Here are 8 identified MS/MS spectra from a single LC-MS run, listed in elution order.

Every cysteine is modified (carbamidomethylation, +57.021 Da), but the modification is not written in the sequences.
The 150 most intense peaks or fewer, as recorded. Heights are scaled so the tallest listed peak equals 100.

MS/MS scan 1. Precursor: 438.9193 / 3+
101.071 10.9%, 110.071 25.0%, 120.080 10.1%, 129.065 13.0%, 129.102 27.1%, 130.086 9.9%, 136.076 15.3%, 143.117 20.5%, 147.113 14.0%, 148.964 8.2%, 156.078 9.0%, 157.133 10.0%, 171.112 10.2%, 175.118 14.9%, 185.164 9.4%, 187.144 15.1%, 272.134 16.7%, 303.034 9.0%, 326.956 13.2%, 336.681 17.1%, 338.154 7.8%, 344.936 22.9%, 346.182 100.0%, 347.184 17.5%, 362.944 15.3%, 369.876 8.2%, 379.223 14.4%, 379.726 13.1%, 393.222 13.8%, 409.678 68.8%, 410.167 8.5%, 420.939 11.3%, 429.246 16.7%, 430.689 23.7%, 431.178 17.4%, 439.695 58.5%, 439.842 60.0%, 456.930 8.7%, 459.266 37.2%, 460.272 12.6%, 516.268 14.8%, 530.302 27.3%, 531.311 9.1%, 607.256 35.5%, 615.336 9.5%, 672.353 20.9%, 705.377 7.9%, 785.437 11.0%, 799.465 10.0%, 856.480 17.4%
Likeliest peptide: GAIHHVGLAIGGGR, 99%
Mods: none
Precursor mass error: +3.4 ppm
Intensity explained: 43%
Bond coverage: 8 of 13
Neutral mass: 1313.736 Da
Fragment assignments: 175.118 [y1 +R], 346.182 [y4 +GGG], 459.266 [y5 +I], 530.302 [y6 +A], 129.065 [b2 +GA], 516.268 [b5 +IHH], 615.336 [b6 +V], 672.353 [b7 +G], 336.681 [b7++], 785.437 [b8 +L], 393.222 [b8++], 856.480 [b9 +A], 272.134 [y3-NH3], 101.071 [a2], 143.117 [internal GL-CO], 171.112 [internal GL], 110.071 [H immonium], 347.184 [y4 iso1], 460.272 [y5 iso1], 531.311 [y6 iso1]

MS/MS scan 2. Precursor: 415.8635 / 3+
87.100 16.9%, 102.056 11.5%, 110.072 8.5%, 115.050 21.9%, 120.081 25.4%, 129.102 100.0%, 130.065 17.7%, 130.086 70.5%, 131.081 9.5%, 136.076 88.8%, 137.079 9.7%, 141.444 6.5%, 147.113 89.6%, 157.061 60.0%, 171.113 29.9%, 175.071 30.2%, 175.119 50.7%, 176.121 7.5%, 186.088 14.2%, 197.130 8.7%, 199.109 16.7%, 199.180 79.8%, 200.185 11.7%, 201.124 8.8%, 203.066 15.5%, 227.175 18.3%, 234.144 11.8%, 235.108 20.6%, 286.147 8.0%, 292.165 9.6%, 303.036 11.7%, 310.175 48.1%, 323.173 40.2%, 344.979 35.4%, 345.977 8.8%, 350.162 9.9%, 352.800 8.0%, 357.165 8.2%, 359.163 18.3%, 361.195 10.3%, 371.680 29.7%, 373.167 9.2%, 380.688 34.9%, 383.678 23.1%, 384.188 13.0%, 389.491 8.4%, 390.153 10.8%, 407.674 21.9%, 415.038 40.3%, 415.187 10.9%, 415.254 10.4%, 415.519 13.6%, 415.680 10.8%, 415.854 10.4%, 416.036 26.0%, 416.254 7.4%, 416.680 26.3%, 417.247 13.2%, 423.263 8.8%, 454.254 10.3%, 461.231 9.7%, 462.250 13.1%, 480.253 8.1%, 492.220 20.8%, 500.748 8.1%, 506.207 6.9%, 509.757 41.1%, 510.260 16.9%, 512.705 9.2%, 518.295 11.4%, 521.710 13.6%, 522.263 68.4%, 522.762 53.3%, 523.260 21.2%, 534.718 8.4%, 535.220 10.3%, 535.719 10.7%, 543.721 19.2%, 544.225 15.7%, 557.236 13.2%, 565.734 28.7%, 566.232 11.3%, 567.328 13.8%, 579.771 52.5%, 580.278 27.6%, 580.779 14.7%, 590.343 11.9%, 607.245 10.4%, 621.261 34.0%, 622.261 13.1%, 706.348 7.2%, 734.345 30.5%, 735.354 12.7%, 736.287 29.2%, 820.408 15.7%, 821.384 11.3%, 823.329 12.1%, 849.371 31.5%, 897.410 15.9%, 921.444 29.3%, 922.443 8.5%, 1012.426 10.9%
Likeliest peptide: SDGRYDEIYK, 99%
Mods: none
Precursor mass error: +1.1 ppm
Intensity explained: 32%
Bond coverage: 5 of 9
Neutral mass: 1244.569 Da
Fragment assignments: 147.113 [y1 +K], 310.175 [y2 +Y], 423.263 [y3 +I], 522.263 [y8++], 579.771 [y9++ +D], 203.066 [b2 +SD], 823.329 [b7], 129.102 [y1-H2O], 130.086 [y1-NH3], 292.165 [y2-H2O], 175.071 [a2], 492.220 [internal DGRY], 102.056 [E immonium], 136.076 [Y immonium], 137.079 [Y immonium iso1], 522.762 [y8++ iso1], 523.260 [y8++ iso2]

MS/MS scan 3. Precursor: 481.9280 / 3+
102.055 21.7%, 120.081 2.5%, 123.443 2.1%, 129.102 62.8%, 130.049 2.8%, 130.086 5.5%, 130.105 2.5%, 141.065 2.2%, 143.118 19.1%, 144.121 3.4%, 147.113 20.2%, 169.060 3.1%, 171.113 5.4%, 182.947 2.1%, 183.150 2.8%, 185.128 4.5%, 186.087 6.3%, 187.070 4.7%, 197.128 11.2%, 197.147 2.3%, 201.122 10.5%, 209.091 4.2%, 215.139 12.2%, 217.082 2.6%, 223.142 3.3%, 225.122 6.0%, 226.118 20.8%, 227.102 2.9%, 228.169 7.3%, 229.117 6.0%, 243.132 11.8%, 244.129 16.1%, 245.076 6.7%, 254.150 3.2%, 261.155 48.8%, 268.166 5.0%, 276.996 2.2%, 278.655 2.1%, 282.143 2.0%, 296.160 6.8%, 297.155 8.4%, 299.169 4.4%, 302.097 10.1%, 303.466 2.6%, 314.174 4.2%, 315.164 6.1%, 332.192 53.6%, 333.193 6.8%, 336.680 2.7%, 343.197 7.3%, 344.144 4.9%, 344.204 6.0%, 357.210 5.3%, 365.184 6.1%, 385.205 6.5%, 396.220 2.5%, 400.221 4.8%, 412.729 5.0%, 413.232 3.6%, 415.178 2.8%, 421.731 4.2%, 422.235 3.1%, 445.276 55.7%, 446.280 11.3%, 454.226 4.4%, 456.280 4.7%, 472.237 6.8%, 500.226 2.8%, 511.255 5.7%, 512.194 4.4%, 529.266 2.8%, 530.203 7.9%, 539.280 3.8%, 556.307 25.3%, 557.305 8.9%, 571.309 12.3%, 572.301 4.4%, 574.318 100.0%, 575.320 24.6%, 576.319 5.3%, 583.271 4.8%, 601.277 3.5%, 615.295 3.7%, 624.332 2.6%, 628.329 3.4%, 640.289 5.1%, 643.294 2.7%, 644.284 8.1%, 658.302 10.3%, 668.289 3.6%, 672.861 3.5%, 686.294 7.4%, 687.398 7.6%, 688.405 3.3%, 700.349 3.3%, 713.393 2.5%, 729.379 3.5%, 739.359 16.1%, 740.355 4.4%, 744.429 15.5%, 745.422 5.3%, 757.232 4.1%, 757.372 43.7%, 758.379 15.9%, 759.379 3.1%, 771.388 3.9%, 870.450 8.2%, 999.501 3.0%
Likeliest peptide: VKDIDEGIELANK, 99%
Mods: none
Precursor mass error: +0.3 ppm
Intensity explained: 76%
Bond coverage: 11 of 12
Neutral mass: 1442.762 Da
Fragment assignments: 147.113 [y1 +K], 261.155 [y2 +N], 332.192 [y3 +A], 445.276 [y4 +L], 223.142 [y4++], 574.318 [y5 +E], 687.398 [y6 +I], 744.429 [y7 +G], 228.169 [b2 +VK], 343.197 [b3 +D], 456.280 [b4 +I], 571.309 [b5 +D], 700.349 [b6 +E], 757.372 [b7 +G], 870.450 [b8 +I], 999.501 [b9 +E], 129.102 [y1-H2O], 130.086 [y1-NH3], 244.129 [y2-NH3], 315.164 [y3-NH3], 556.307 [y5-H2O], 278.655 [y5-H2O++], 739.359 [b7-H2O], 729.379 [a7], 143.118 [internal GI-CO], 169.060 [internal EG-H2O], 171.113 [internal GI], 185.128 [internal LA], 186.087 [internal AN], 187.070 [internal EG], 201.122 [internal DI-CO], 215.139 [internal IE-CO], 217.082 [internal DE-CO], 225.122 [internal IE-H2O], 229.117 [internal DI], 243.132 [internal IE], 245.076 [internal DE], 299.169 [internal LAN], 302.097 [internal DEG], 344.144 [internal DID], 357.210 [internal KDI], 415.178 [internal IDEG], 472.237 [internal KDID], 102.055 [E immonium], 130.105 [y1-H2O iso1], 144.121 [internal GI-CO iso1], 333.193 [y3 iso1], 446.280 [y4 iso1], 557.305 [y5-H2O iso1], 575.320 [y5 iso1], 576.319 [y5 iso2], 688.405 [y6 iso1], 758.379 [b7 iso1], 759.379 [b7 iso2]

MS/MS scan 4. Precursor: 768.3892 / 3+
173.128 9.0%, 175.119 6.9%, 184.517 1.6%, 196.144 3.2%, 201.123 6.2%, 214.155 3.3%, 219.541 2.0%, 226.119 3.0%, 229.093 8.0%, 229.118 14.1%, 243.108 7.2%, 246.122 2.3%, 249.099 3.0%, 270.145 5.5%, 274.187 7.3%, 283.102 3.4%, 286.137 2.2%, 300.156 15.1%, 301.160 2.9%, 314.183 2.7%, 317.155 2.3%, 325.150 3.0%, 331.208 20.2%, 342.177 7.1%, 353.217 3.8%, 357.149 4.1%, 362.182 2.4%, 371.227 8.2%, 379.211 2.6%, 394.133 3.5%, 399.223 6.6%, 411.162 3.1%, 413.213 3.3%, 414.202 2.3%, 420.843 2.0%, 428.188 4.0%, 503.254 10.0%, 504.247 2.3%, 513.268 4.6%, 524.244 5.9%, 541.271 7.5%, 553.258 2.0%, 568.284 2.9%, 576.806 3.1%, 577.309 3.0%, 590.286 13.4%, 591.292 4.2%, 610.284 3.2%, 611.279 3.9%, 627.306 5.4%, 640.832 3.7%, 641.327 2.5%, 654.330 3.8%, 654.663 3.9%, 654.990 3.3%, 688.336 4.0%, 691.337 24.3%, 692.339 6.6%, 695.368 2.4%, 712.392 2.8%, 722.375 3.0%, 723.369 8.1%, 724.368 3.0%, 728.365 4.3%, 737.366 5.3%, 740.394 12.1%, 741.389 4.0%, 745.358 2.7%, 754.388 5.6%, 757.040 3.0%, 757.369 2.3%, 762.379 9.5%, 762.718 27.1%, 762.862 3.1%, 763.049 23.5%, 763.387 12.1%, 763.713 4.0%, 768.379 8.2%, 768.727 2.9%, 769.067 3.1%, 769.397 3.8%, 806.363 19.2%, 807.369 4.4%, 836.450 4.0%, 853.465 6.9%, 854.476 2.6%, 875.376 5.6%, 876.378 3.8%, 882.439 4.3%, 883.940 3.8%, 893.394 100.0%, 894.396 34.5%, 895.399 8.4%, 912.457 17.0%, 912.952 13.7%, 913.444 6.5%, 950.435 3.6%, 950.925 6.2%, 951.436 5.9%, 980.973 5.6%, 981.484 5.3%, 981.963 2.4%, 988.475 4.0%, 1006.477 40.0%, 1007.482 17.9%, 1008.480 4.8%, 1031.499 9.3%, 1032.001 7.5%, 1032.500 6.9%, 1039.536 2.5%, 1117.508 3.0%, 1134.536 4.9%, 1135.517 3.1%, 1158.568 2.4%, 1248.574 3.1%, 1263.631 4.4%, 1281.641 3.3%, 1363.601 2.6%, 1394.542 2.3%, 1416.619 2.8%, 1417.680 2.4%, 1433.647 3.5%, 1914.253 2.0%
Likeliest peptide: QITHGNFINFLESENREVR, 90%
Mods: none
Precursor mass error: +0.1 ppm
Intensity explained: 24%
Bond coverage: 7 of 18
Neutral mass: 2302.146 Da
Fragment assignments: 175.119 [y1 +R], 274.187 [y2 +V], 883.940 [y14++], 912.457 [y15++ +G], 980.973 [y16++ +H], 1031.499 [y17++ +T], 513.268 [b9++], 688.336 [y11-NH3++], 317.155 [b6-H2O++], 504.247 [b9-H2O++], 1006.477 [b17-H2O++], 214.155 [a2], 762.379 [parent-H2O+++], 762.718 [parent-NH3+++], 763.049 [parent-NH3+++ iso1], 763.387 [parent-NH3+++ iso2], 912.952 [y15++ iso1], 1032.001 [y17++ iso1], 1032.500 [y17++ iso2]

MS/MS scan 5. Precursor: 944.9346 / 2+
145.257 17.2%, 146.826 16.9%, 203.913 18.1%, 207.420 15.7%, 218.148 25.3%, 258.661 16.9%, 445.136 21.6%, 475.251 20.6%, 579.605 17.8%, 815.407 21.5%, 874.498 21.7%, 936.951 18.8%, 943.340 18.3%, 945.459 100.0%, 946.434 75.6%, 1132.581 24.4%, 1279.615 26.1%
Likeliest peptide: EMSDFFEETVAKGAEAK, 90%
Mods: none
Precursor mass error: -0.7 ppm
Intensity explained: 24%
Bond coverage: 4 of 16
Neutral mass: 1887.855 Da
Fragment assignments: 218.148 [y2 +AK], 475.251 [y5 +GAE], 874.498 [y9], 1132.581 [y11 +EE], 445.136 [b4-H2O]

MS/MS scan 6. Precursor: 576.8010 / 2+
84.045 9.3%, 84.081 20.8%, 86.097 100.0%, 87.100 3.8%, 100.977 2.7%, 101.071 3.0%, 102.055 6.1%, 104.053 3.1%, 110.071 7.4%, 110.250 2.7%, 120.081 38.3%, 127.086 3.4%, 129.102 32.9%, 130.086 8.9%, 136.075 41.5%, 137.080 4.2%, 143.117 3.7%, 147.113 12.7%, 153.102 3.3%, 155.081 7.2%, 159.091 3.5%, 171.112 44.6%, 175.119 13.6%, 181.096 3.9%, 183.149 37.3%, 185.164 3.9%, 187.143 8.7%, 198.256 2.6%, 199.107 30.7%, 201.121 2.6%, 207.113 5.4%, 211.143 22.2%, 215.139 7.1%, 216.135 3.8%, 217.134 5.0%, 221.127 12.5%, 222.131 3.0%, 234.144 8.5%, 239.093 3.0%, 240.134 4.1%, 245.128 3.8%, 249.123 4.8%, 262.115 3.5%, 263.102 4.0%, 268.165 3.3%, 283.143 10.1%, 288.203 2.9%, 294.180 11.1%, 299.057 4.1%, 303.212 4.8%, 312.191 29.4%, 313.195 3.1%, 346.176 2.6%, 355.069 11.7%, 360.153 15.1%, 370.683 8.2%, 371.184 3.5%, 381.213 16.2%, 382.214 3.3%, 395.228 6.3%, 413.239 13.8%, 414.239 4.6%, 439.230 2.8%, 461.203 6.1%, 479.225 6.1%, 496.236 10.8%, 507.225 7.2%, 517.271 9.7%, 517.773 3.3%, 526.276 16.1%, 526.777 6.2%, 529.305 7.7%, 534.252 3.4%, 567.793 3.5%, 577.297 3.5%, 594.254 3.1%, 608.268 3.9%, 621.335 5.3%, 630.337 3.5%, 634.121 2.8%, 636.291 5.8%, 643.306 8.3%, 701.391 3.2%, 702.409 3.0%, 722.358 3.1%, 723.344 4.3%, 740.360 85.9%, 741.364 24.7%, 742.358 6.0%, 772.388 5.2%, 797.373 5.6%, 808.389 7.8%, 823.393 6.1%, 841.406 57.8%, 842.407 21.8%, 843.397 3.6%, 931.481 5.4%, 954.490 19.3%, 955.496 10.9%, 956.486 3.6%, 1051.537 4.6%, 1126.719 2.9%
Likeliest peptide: TPITPFDFSK, 99%
Mods: none
Precursor mass error: +1.0 ppm
Intensity explained: 74%
Bond coverage: 9 of 9
Neutral mass: 1151.587 Da
Fragment assignments: 147.113 [y1 +K], 234.144 [y2 +S], 381.213 [y3 +F], 496.236 [y4 +D], 643.306 [y5 +F], 740.360 [y6 +P], 370.683 [y6++], 841.406 [y7 +T], 954.490 [y8 +I], 1051.537 [y9 +P], 526.276 [y9++], 199.107 [b2 +TP], 312.191 [b3 +I], 413.239 [b4 +T], 772.388 [b7 +PFD], 129.102 [y1-H2O], 130.086 [y1-NH3], 216.135 [y2-H2O], 823.393 [y7-H2O], 517.271 [y9-H2O++], 181.096 [b2-H2O], 294.180 [b3-H2O], 395.228 [b4-H2O], 171.112 [a2], 567.793 [parent-H2O++], 183.149 [internal PI-CO], 187.143 [internal IT-CO], 211.143 [internal PI], 215.139 [internal IT], 217.134 [internal PF-CO], 245.128 [internal PF], 263.102 [internal FD], 346.176 [internal TPF], 360.153 [internal PFD], 461.203 [internal TPFD], 507.225 [internal PFDF], 594.254 [internal PFDFS], 84.081 [K-NH3 immonium], 86.097 [L/I immonium], 120.081 [F immonium], 87.100 [L/I immonium iso1], 313.195 [b3 iso1], 371.184 [y6++ iso1], 382.214 [y3 iso1], 414.239 [b4 iso1], 517.773 [y9-H2O++ iso1], 526.777 [y9++ iso1], 741.364 [y6 iso1], 842.407 [y7 iso1], 955.496 [y8 iso1]

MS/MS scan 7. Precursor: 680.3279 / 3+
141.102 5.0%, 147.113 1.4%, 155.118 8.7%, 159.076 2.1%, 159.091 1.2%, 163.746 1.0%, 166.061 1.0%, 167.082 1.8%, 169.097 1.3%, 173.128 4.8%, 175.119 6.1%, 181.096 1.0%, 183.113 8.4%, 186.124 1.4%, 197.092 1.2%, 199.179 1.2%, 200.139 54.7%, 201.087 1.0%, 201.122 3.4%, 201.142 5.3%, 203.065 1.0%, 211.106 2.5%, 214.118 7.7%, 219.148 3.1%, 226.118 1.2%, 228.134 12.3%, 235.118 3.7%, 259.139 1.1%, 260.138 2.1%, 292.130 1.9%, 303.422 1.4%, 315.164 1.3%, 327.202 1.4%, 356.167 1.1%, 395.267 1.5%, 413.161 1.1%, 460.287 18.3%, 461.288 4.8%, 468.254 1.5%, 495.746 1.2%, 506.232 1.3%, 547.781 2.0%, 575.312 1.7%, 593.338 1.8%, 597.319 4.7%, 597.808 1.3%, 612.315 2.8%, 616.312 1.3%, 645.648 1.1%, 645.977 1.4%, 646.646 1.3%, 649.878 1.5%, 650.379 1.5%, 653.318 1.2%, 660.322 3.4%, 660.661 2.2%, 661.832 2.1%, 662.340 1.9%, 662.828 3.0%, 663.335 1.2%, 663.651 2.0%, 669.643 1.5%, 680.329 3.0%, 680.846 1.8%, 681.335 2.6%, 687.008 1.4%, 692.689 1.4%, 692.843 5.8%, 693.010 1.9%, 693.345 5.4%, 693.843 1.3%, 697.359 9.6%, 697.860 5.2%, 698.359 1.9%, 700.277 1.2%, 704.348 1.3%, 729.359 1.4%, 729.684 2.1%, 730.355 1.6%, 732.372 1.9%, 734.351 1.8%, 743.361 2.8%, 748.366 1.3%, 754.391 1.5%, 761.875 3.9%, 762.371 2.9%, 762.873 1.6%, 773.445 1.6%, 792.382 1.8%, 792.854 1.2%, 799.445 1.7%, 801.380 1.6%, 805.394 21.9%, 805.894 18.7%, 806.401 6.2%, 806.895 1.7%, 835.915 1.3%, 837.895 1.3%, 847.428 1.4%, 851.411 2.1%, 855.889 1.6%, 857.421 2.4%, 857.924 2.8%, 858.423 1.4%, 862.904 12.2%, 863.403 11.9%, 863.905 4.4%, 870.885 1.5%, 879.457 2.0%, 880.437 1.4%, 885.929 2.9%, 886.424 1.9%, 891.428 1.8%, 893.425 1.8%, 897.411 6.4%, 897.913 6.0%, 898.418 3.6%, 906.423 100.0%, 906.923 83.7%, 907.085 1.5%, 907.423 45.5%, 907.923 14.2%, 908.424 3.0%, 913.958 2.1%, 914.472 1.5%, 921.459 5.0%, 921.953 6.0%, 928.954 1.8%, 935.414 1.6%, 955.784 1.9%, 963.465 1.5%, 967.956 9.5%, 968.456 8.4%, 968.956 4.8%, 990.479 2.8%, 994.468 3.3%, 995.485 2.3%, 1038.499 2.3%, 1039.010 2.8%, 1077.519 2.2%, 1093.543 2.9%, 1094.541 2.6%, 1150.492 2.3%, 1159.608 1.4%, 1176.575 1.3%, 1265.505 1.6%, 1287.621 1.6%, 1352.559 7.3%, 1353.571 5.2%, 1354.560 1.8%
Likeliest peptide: NISDSEAEVSRFEDAITR, 99%
Mods: none
Precursor mass error: +0.8 ppm
Intensity explained: 68%
Bond coverage: 13 of 17
Neutral mass: 2037.962 Da
Fragment assignments: 175.119 [y1 +R], 460.287 [y4 +AIT], 575.312 [y5 +D], 704.348 [y6 +E], 851.411 [y7 +F], 547.781 [y9++ +SR], 597.319 [y10++ +V], 661.832 [y11++ +E], 697.359 [y12++ +A], 761.875 [y13++ +E], 805.394 [y14++ +S], 862.904 [y15++ +D], 906.423 [y16++ +S], 228.134 [b2 +NI], 315.164 [b3 +S], 259.139 [y2-NH3], 186.124 [y3-H2O++], 990.479 [y8-NH3], 495.746 [y8-NH3++], 1077.519 [y9-NH3], 1176.575 [y10-NH3], 653.318 [y11-NH3++], 897.411 [y16-H2O++], 211.106 [b2-NH3], 413.161 [b4-NH3], 700.277 [b7-NH3], 200.139 [a2], 680.329 [parent+++], 173.128 [internal IS-CO], 183.113 [internal IS-H2O], 201.087 [internal EA], 201.122 [internal IS], 203.065 [internal SD], 201.142 [a2 iso1], 461.288 [y4 iso1], 697.860 [y12++ iso1], 698.359 [y12++ iso2], 762.371 [y13++ iso1], 762.873 [y13++ iso2], 805.894 [y14++ iso1], 806.401 [y14++ iso2], 863.403 [y15++ iso1], 863.905 [y15++ iso2], 897.913 [y16-H2O++ iso1], 898.418 [y16-H2O++ iso2], 906.923 [y16++ iso1], 907.423 [y16++ iso2], 907.923 [y16++ iso3]

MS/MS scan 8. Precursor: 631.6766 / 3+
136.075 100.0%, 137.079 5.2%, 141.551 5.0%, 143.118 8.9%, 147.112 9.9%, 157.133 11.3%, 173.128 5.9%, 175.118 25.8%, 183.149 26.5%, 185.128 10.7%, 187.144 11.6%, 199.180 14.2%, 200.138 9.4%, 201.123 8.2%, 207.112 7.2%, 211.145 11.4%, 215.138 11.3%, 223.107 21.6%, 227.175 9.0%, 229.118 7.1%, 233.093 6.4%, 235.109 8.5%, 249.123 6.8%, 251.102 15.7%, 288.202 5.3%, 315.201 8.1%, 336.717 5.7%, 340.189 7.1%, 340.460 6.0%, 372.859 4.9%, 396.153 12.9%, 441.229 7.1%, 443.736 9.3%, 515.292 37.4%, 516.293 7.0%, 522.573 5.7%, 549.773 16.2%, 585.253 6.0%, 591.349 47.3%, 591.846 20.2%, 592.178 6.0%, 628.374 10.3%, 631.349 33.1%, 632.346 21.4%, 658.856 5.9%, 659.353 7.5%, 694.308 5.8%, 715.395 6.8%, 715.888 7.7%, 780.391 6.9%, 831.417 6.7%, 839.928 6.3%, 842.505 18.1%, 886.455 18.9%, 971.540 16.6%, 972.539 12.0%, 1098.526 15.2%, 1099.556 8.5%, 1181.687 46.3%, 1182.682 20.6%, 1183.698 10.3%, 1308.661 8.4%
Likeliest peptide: YSYAGGIPLETLIPKDR, 90%
Mods: none
Precursor mass error: +1.9 ppm
Intensity explained: 62%
Bond coverage: 7 of 16
Neutral mass: 1892.008 Da
Fragment assignments: 175.118 [y1 +R], 515.292 [y4 +PKD], 628.374 [y5 +I], 842.505 [y7 +TL], 971.540 [y8 +E], 1181.687 [y10 +PL], 591.349 [y10++], 251.102 [b2 +YS], 233.093 [b2-H2O], 396.153 [b3-H2O], 694.308 [b7-H2O], 223.107 [a2], 183.149 [internal IP-CO], 187.144 [internal TL-CO], 199.180 [internal LI-CO], 207.112 [internal YA-CO], 211.145 [internal IP], 215.138 [internal TL], 227.175 [internal LI], 235.109 [internal YA], 441.229 [internal PLET], 136.075 [Y immonium], 137.079 [Y immonium iso1], 516.293 [y4 iso1], 591.846 [y10++ iso1], 972.539 [y8 iso1], 1182.682 [y10 iso1]

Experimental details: Species sampled: Bacillus atrophaeus ATCC 9372. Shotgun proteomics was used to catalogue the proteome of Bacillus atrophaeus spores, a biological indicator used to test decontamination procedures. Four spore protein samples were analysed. Conditions of this sample: strain: ATCC 9372; material: spores; extract: SDS-PAGE single band, trypsin digest. Peptides were produced with trypsin as the protease. Data acquired on Q Exactive HF.